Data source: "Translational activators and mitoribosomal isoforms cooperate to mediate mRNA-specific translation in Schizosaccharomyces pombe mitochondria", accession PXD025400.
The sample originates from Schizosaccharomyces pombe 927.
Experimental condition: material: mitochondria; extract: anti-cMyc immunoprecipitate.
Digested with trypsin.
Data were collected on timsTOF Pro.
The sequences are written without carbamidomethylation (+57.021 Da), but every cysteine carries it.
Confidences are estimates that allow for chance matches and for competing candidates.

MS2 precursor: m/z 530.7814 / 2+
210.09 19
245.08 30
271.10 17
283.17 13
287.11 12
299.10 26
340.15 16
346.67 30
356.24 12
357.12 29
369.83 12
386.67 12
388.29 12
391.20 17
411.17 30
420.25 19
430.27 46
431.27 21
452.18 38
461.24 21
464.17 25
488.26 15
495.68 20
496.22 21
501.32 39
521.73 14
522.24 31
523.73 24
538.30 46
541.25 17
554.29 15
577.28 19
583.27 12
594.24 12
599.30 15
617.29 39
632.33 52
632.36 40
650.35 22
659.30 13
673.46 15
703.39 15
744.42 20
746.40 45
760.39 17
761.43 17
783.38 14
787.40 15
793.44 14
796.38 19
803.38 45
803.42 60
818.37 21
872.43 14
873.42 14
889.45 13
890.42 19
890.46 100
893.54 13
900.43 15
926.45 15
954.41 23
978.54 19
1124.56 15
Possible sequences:
1) AVSGNMAGVVR, probability 99%
Mass error: -1.2 ppm | Matched intensity: 25% | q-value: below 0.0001 | Organism: Schizosaccharomyces pombe | Precursor neutral mass: 1059.548 Da
Peak identities: y_9 (890.46), y_8 (803.42), y_4 (430.27), y_7 (746.40), y_6 (632.36), y_5 (501.32), y_9-18 (872.43), y_9-17 (873.42), y_3-17 (356.24)